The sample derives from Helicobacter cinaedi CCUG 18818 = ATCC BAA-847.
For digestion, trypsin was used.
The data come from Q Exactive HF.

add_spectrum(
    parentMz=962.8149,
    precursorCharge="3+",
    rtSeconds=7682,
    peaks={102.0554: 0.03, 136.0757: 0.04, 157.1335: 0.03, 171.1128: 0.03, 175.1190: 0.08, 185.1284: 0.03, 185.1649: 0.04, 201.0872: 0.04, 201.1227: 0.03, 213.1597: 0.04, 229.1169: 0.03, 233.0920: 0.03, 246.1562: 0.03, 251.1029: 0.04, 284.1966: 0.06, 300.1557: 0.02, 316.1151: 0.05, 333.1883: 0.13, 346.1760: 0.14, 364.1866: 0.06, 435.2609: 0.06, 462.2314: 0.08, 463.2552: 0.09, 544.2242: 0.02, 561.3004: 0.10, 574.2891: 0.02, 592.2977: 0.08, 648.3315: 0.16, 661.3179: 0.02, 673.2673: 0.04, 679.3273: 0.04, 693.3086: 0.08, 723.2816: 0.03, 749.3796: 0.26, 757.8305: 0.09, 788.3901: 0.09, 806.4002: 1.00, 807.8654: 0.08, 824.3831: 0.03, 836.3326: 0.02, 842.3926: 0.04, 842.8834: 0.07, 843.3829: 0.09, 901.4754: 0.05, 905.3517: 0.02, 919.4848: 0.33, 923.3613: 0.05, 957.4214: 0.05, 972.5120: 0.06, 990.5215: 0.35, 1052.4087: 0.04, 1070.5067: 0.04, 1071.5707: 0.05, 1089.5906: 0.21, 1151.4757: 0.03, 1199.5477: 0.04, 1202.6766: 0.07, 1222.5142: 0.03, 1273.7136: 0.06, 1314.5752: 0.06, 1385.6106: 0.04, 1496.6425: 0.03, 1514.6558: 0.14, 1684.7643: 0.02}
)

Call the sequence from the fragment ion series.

The precursor at m/z 962.8149 with charge 3+ has a neutral mass of 2885.423 Da.

y ions: C-terminus first, starting mass water plus a proton (19.018):
y1 175.1190: +156.1012 = R
y2 246.1562: +71.0372 = A
y3 333.1883: +87.0321 = S
y4 462.2314: +129.0431 = E
y5 561.3004: +99.0690 = V
y6 648.3315: +87.0311 = S
y7 749.3796: +101.0481 = T
y8 806.4002: +57.0206 = G
y9 919.4848: +113.0846 = L/I
y10 990.5215: +71.0367 = A
y11 1089.5906: +99.0691 = V
y12 1202.6766: +113.0860 = L/I
y13 1273.7136: +71.0370 = A
From the last y ion up to MH+: 1612.72 = a gap (residues unknown)

Stepping through the b ions from the N-terminus, beginning from a proton (1.007):
b2 251.1029: +250.0956 = perhaps S + Y (order unknown)
b3 364.1866: +113.0837 = L/I
b4 463.2552: +99.0686 = V
b5 592.2977: +129.0425 = E
b6 679.3273: +87.0296 = S
b7 842.3926: +163.0653 = Y
b8 957.4214: +115.0288 = D
b9 1070.5067: +113.0853 = L/I
b10 1199.5477: +129.0410 = E
b11 1314.5752: +115.0275 = D
b12 1385.6106: +71.0354 = A
b13 1514.6558: +129.0452 = E
b15 1684.7643: +170.1085 = perhaps A + V, or G + L/I (order unknown)

From b 1514.6558, y 1273.7136 and the neutral mass: 99.07 = V

From these steps alone: <gap 250.0956>LVESYDLEDAEVALVALGTSVESAR. Any L could be I.

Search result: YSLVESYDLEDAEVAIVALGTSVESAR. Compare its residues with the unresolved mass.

250.0956: YS, 250.095 by calculation
Peptide mass: 2885.418 Da (calculated).

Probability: 99%
Peaks accounted for: y8 806.4002; y10 990.5215; y9 919.4848; y7 749.3796; y11 1089.5906; y6 648.3315; b3-H2O 346.1760; b13 1514.6558; y3 333.1883; y5 561.3004; y8-H2O 788.3901; b4 463.2552; y1 175.1190; y4 462.2314; b5 592.2977; y12 1202.6766; b3 364.1866; internal VAI 284.1966; y10-H2O 972.5120; a4 435.2609; y13 1273.7136; b11 1314.5752; internal EDA 316.1151; b8 957.4214; y11-H2O 1071.5707; y9-H2O 901.4754; internal LV 213.1597; b10 1199.5477; internal LV-CO 185.1649; b7 842.3926; b12 1385.6106; b9 1070.5067; b6 679.3273; imm(Y) 136.0757; b2 251.1029; internal AE 201.0872; internal AI 185.1284; y2 246.1562; b13-H2O 1496.6425; internal VE 229.1169; imm(E) 102.0554; internal VA 171.1128; internal AI-CO 157.1335; internal SL 201.1227; b2-H2O 233.0920; b7-H2O 824.3831; b15 1684.7643; b6-H2O 661.3179; internal AEV 300.1557; b5-H2O 574.2891